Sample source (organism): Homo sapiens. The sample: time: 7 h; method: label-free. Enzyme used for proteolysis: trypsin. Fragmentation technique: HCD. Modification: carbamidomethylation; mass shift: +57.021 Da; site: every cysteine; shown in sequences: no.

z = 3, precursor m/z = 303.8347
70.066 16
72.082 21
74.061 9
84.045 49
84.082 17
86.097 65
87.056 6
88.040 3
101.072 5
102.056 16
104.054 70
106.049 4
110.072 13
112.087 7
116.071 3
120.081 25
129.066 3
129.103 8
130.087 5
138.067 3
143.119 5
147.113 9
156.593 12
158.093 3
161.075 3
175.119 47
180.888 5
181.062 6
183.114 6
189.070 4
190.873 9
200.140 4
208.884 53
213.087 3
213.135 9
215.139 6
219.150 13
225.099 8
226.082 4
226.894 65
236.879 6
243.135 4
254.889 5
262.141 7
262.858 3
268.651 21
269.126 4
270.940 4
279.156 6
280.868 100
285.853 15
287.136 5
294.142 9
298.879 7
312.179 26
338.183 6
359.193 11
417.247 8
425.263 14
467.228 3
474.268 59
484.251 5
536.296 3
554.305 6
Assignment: QNLEIHR
How sure: 99%
Molecular formula: C38H64N14O12 | Calculated mass: 908.4828 Da | Precursor error: -0.6 ppm | Explained intensity: 34% | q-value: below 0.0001 | Observed mass: 908.482 Da | Residues whose order the peaks leave open: Q1-L3
Peaks accounted for:
175.119	y1
312.179	y2
156.593	y2++
425.263	y3
213.135	y3++
554.305	y4
158.093	y1-NH3
536.296	y4-H2O
268.651	y4-H2O++
225.099	b2-H2O
226.082	b2-NH3
338.183	b3-H2O
467.228	b4-H2O
101.072	a1
84.045	imm E-H2O
86.097	imm L/I
87.056	imm N
102.056	imm E
110.072	imm H
112.087	imm R-NH3